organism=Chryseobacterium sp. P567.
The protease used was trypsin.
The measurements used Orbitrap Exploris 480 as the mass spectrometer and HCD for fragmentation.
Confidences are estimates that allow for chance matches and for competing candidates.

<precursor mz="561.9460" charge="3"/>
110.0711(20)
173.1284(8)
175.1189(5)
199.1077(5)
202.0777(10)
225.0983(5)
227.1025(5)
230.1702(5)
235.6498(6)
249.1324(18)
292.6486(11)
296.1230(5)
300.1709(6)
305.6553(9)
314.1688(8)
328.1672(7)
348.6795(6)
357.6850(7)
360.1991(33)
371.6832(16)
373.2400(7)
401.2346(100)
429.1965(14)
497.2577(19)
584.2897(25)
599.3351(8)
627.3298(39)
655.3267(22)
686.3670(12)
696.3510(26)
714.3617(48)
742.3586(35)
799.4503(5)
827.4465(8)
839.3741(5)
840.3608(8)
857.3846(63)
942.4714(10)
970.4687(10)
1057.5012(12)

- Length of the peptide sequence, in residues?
  15 amino acid residues.

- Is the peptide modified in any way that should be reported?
  Yes, namely a TMT 6/10/11-plex tag on the N-terminus and deamidation on N7.

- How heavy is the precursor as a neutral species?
  By the relation M = (m/z − 1.00728) × 3, M is 1682.816 Da.

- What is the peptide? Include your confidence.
  [+229.1629]-GNPESLN[+0.9840]SASHGAGR
Posterior probability: 99%

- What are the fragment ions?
  imm(H) 110.0711 | y(1)+ 175.1189 | internal PE-CO 199.1077 | internal SH 225.0983 | internal PE 227.1025 | intact tag 230.1702 | y(5)++ 249.1324 | y(6)++ 292.6486 | y(7)++ 328.1672 | y(4)+ 360.1991 | y(8)++ 371.6832 | a(2)+ 373.2400 | b(2)+ 401.2346 | y(9)++ 429.1965 | y(5)+ 497.2577 | y(6)+ 584.2897 | a(4)+ 599.3351 | b(4)+ 627.3298 | y(7)+ 655.3267 | a(5)+ 686.3670 | b(5)-H2O+ 696.3510 | b(5)+ 714.3617 | y(8)+ 742.3586 | a(6)+ 799.4503 | b(6)+ 827.4465 | y(9)-H2O+ 839.3741 | y(9)-NH3+ 840.3608 | y(9)+ 857.3846 | b(7)+ 942.4714 | y(10)+ 970.4687 | y(11)+ 1057.5012

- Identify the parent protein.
  3'-phosphate/5'-hydroxy nucleic acid ligase (EG352_13880, A0AAD1DWZ7, Chryseobacterium indologenes), residues 381 to 395; it is shared, with other genes numbering 1.